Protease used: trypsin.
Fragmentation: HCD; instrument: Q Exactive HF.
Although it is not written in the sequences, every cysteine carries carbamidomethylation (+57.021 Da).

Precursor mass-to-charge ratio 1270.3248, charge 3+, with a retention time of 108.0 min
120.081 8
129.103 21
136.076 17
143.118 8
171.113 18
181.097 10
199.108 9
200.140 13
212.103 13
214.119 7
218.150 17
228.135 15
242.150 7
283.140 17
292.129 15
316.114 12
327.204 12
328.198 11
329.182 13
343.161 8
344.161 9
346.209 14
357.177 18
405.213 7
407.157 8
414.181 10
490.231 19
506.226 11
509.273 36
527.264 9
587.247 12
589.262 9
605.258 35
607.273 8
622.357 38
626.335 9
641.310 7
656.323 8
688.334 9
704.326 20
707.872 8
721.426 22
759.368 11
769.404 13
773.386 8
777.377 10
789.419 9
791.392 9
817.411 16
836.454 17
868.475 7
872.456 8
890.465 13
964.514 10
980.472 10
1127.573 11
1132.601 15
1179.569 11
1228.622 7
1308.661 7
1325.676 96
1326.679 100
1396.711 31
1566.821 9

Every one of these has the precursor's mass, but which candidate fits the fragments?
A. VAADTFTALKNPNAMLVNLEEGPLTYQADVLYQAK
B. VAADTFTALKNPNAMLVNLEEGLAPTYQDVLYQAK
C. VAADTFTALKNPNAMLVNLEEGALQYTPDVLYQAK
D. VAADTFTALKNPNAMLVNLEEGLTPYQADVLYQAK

B.

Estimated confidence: 99%
Labelled peaks:
120.081: immonium F
129.103: y1-18
136.076: immonium Y
143.118: a2
171.113: b2
181.097: internal-PT-18
199.108: internal-PT
200.140: y2-18
212.103: internal-NP
214.119: internal-VN
218.150: y2
228.135: internal-NL
242.150: b3
283.140: internal-PNA
292.129: internal-YQ
316.114: internal-EEG
327.204: internal-LVN
328.198: y3-18
329.182: y3-17
343.161: internal-QDV
346.209: y3
357.177: b4
405.213: internal-LYQ
407.157: internal-YQD
414.181: internal-PNAM
490.231: internal-PTYQ
506.226: internal-YQDV
509.273: y4
527.264: internal-PNAML
605.258: internal-PTYQD
622.357: y5
626.335: internal-PNAMLV
688.334: b7-18
704.326: internal-PTYQDV
707.872: b14^2
721.426: y6
759.368: b8-18
773.386: b15^2
777.377: b8
836.454: y7
872.456: b9-18
890.465: b9
964.514: y8
1127.573: y9
1132.601: b11
1228.622: y10
1325.676: y11
1326.679: b13-17
1396.711: y12
1566.821: y14